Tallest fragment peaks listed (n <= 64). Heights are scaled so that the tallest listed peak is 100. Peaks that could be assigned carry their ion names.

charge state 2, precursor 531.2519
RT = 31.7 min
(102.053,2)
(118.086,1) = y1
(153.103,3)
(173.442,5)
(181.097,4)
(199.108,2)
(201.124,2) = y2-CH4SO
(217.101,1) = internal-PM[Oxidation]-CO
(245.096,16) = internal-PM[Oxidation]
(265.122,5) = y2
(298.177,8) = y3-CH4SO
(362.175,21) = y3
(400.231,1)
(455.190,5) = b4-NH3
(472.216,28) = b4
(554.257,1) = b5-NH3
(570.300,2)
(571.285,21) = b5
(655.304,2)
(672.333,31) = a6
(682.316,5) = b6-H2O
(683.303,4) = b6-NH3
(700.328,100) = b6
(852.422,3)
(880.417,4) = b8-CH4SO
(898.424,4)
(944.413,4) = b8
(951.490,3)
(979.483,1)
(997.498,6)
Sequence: READVEPM[Oxidation]V 99%
Mods: oxidation on M8 | Molecular formula: C43H72N12O17S | Calculated monoisotopic mass: 1060.4859 Da | Backbone bonds with an ion: 5 of 8 | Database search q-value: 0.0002 | Protein: Intermediate filament family orphan 2 (IFFO2, Q5TF58) | Protein positions: 508-516 | Observed mass: 1060.489 Da | Order taken from the database: R1-D4

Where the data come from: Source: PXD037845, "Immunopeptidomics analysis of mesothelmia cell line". The sample derives from Homo sapiens. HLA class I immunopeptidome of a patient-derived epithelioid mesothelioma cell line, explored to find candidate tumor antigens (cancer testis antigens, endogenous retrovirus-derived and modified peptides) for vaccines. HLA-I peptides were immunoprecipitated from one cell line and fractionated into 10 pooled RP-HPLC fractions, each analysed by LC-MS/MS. No enzymatic digestion preceded the measurement of these peptides. Instrument of acquisition: Orbitrap Fusion.